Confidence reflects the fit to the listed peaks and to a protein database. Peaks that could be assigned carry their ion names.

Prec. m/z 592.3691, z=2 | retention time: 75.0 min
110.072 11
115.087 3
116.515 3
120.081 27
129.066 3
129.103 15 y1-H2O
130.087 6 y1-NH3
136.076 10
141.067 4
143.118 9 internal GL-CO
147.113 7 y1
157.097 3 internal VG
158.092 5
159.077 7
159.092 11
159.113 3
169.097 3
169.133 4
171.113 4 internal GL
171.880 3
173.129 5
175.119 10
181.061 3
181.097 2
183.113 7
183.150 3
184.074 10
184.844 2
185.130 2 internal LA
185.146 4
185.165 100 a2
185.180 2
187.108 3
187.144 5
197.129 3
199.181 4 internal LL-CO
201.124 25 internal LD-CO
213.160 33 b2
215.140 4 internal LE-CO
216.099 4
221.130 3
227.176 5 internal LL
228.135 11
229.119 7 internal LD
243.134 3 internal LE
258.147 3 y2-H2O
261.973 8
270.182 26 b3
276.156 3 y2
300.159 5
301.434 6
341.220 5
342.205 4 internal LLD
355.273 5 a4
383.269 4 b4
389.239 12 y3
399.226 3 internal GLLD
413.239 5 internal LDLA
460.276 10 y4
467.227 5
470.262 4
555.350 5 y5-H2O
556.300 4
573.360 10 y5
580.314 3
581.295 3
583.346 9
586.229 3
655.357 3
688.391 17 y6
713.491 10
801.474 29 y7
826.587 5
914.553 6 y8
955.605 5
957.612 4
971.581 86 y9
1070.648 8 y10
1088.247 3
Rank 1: LVGLLDLALEK - 0.99
Modifications: none | Mass error: +1.1 ppm | Intensity explained: 64% | Cleavages seen: 10 of 10 | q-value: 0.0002 | Protein: Alpha-amylase (amy2a, Q6P5J0)

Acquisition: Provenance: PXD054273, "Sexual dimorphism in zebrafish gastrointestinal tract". In terms of species, the sample is from Danio rerio. Experimental condition: material: gastrointestinal tract. Peptides were generated by digestion with trypsin. MS/MS on Q Exactive HF, fragmentation by HCD.